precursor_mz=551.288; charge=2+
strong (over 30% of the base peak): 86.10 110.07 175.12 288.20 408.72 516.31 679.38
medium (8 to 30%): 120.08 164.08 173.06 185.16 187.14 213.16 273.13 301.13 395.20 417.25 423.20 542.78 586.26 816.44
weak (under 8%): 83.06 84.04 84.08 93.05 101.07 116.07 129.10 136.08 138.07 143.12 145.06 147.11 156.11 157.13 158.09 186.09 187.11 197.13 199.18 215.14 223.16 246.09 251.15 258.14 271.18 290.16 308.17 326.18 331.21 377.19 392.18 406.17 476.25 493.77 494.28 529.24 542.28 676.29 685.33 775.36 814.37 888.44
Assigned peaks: 84.04 Imm-E-H2O, 86.10 Imm-L/I, 110.07 Imm-H, 136.08 Imm-Y, 145.06 a2, 158.09 y1-NH3, 173.06 b2, 175.12 y1, 223.16 internal LH-CO, 251.15 internal LH, 258.14 a3, 271.18 y2-NH3, 273.13 internal HY-CO, 288.20 y2, 301.13 internal HY, 308.17 internal GLH, 392.18 internal YVE, 395.20 a4, 406.17 b4-NH3, 408.72 y6++, 417.25 y3, 423.20 b4, 493.77 y8++, 494.28 y8++ isotope, 516.31 y4, 529.24 internal HYVE, 542.28 parent-H2O++, 542.78 parent-NH3++, 586.26 b5, 679.38 y5, 685.33 b6, 814.37 b7, 816.44 y6
Candidates:
1. N(+0.98)GLHYVELR	0.99
Backbone bonds with an ion: 8 of 8
Measured neutral mass: 1100.561 Da

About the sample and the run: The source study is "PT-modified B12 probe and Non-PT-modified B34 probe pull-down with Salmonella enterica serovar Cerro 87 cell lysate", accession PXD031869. The sample was sourced from Salmonella enterica subsp. enterica serovar Cerro. The proteins underwent trypsin digestion. Measurements were performed with Q Exactive as the instrument.